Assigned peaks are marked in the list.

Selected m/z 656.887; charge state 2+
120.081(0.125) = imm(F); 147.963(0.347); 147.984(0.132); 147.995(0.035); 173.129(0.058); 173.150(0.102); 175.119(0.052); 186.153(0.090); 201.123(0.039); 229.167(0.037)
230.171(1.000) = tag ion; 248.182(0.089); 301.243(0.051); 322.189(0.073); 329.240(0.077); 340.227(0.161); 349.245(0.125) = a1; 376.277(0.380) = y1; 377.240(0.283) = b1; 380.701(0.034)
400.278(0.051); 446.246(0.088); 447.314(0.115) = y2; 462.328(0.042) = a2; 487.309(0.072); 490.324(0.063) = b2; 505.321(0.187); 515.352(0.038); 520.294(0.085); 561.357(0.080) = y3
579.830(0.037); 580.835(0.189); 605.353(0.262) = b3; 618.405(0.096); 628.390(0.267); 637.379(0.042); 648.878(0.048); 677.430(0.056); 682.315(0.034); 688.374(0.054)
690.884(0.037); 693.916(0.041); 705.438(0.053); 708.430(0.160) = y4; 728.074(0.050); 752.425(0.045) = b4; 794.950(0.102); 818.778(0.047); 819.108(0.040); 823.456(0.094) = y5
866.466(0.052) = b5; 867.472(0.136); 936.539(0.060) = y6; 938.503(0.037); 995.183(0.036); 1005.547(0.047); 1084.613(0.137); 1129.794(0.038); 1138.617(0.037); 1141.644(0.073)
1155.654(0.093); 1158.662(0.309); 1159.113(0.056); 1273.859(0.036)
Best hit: [TMT6plex]-FIDFNAK[TMT6plex] (0.99)
Elemental formula: C57[13C]8H99N11[15N]2O15
Theoretical neutral mass: 1311.7593 Da
Explained intensity: 41%
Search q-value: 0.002
Protein match: Nesprin-2 (SYNE2, A0A8C0PFU1)
Neutral mass: 1311.759 Da
Order taken from the database: none

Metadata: Origin (species): Canis lupus familiaris. Sample details: strain: MDCK-II. The digestion used trypsin. What were the spectra measured on? Orbitrap Fusion Lumos.